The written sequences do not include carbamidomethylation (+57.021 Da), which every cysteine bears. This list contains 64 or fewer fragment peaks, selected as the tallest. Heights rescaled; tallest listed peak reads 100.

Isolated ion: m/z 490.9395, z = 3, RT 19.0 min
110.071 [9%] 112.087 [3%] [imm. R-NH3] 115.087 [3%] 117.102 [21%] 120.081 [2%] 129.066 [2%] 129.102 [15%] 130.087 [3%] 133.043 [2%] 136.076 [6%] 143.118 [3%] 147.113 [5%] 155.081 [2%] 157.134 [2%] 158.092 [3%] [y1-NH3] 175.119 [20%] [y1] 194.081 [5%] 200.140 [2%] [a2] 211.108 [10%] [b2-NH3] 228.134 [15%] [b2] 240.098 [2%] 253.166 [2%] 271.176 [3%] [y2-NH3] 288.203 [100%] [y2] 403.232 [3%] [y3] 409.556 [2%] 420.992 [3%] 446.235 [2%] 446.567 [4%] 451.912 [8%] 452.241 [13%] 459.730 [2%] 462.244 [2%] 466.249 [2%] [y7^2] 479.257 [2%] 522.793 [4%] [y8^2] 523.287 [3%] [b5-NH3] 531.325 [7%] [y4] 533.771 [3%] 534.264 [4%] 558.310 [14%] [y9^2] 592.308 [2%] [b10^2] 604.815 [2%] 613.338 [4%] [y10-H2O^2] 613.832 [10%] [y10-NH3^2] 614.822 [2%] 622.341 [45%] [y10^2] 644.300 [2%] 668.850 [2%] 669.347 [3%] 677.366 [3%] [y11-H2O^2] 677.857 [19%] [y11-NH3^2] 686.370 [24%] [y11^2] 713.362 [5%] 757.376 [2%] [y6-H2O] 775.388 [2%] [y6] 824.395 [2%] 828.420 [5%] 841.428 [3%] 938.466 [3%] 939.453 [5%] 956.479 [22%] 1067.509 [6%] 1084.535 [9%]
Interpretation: VQQALREDKDLR
Match confidence: very high, 99%
Elemental formula: C61H107N21O21; Calculated mass: 1469.7950 Da; Explained intensity: 60%; Source protein: Transport-associated protein (Moth_0194, Q2RM10); Residues: 19-30

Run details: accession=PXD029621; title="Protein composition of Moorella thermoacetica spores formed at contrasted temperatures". This one is from Moorella thermoacetica ATCC 39073. Sample conditions: strain: ATCC 39073; material: spores; treatment: sporulation at 55 °C; medium: meat liver agar; extract: total spore protein extract. Digestion protease: trypsin. Measured on Exactive Plus (HCD).